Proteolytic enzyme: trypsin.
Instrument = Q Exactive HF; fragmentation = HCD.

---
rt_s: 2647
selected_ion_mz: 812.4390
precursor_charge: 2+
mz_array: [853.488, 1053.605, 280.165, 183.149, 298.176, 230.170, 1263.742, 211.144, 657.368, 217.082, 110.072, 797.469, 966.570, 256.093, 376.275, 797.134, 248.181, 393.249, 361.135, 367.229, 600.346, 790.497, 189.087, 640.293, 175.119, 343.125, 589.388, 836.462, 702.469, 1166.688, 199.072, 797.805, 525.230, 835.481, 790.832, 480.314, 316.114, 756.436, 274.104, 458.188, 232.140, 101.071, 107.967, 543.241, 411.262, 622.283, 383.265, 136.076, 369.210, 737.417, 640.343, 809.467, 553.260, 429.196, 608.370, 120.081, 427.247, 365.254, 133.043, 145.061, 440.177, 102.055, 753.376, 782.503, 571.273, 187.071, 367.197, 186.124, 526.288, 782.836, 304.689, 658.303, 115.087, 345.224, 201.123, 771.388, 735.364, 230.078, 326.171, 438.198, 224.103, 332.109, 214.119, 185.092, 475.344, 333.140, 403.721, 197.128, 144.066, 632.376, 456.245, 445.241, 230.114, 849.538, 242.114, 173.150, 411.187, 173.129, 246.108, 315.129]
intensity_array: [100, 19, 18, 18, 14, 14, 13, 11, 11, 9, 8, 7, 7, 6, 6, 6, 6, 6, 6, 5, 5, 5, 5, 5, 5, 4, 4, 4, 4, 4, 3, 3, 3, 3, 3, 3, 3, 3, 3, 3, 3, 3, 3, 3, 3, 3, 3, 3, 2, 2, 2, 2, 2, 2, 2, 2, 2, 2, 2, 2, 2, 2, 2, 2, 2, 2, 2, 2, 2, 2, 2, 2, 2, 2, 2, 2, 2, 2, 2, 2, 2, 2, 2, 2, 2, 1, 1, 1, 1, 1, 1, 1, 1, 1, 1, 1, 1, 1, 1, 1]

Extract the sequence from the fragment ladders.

Converting the precursor at m/z 812.4390 (2+) to neutral mass gives 1622.863 Da.

Reading from the C-terminal end, the y series starts at water plus a proton (19.018):
y1 175.119: +156.101 = R
y2 232.140: +57.021 = G
y3 345.224: +113.084 = L/I
y? 600.346: +255.122 = residues not identified by this step
y? 657.368: +57.022 = G
y? 756.436: +99.068 = V
y? 853.488: +97.052 = P
y? 966.570: +113.082 = L/I
y? 1053.605: +87.035 = S
y? 1166.688: +113.083 = L/I
y? 1263.742: +97.054 = P
Remainder from the last y ion to MH+: 360.13 = residues not identified by this step

b series from the N-terminal end, starting value H+ (1.007):
b2 217.082: +216.075 = perhaps D + T, or E + S (order unknown)
b3 274.104: +57.022 = G
b4 361.135: +87.031 = S
b5 458.188: +97.053 = P
b6 571.273: +113.085 = L/I
b7 658.303: +87.030 = S
b8 771.388: +113.085 = L/I

From these steps alone: [216.075 Da]GSPLSLPVG[255.122 Da]LGR. L is written for L/I.

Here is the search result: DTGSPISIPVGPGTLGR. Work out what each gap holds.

DT accounts for the 216.075 gap (calc. 216.075).
PGT accounts for the 255.122 gap (calc. 255.122).
The peptide's calculated mass is 1622.863 Da.

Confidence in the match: 0.99
Marked peaks: {"y1 +R": 175.12, "y2 +G": 232.14, "y3 +L": 345.22, "y6 +PGT": 600.35, "y7 +G": 657.37, "y8 +V": 756.44, "y9 +P": 853.49, "y9^2": 427.25, "y10 +I": 966.57, "y11 +S": 1053.61, "y12 +I": 1166.69, "y13 +P": 1263.74, "y13^2": 632.38, "b2 +DT": 217.08, "b3 +G": 274.10, "b4 +S": 361.14, "b5 +P": 458.19, "b6 +I": 571.27, "b7 +S": 658.30, "b8 +I": 771.39, "y7-NH3": 640.34, "y9-H2O": 835.48, "y9-NH3": 836.46, "b2-H2O": 199.07, "b3-H2O": 256.09, "b4-H2O": 343.13, "b5-H2O": 440.18, "b6-H2O": 553.26, "b7-H2O": 640.29, "b8-H2O": 753.38, "a2": 189.09, "a3": 246.11, "a4": 333.14, "int(GS)": 145.06, "int(IS-CO)": 173.13, "int(PI-CO)": 183.15, "int(SP)": 185.09, "int(PV)": 197.13, "int(IS)": 201.12, "int(PI)": 211.14, "int(GSP-H2O)": 224.10, "int(GSP)": 242.11, "int(SPI-H2O)": 280.17, "int(SPI)": 298.18, "int(PISI)": 411.26}